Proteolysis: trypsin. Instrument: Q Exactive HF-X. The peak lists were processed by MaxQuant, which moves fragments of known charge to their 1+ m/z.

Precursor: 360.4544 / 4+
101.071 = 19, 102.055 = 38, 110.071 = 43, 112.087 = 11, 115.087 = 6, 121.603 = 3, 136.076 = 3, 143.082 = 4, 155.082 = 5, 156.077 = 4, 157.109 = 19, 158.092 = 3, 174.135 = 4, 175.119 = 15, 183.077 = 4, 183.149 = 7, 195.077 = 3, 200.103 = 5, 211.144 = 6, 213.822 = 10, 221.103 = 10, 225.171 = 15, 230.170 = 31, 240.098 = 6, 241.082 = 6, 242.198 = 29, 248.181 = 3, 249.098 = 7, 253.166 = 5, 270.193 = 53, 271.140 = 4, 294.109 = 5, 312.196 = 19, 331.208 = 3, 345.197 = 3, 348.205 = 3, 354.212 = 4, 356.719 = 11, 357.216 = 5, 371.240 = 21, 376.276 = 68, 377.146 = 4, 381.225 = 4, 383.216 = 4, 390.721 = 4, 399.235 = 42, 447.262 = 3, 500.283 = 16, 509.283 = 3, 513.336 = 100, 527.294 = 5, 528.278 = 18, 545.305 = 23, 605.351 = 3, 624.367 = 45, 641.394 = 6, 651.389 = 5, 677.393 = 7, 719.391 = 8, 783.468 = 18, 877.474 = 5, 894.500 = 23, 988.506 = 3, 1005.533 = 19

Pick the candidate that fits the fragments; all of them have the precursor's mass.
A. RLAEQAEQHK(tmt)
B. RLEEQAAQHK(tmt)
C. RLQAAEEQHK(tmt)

Answer: B
Matched b and y ions by option: 4 for A, 8 for B and 4 for C.

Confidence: 99%
Peak labels:
376.276	y1
513.336	y2
641.394	y3
356.719	y4²⁺
783.468	y5
270.193	b2
399.235	b3
528.278	b4
624.367	y3-NH3
348.205	y4-NH3²⁺
894.500	y6-NH3
253.166	b2-NH3
381.225	b3-H2O
242.198	a2
371.240	a3
500.283	a4
115.087	int. AA-CO
143.082	int. AA
200.103	int. QA
271.140	int. QAA
101.071	Q immonium
102.055	E immonium
110.071	H immonium
112.087	R-NH3 immonium
230.170	cleaved tag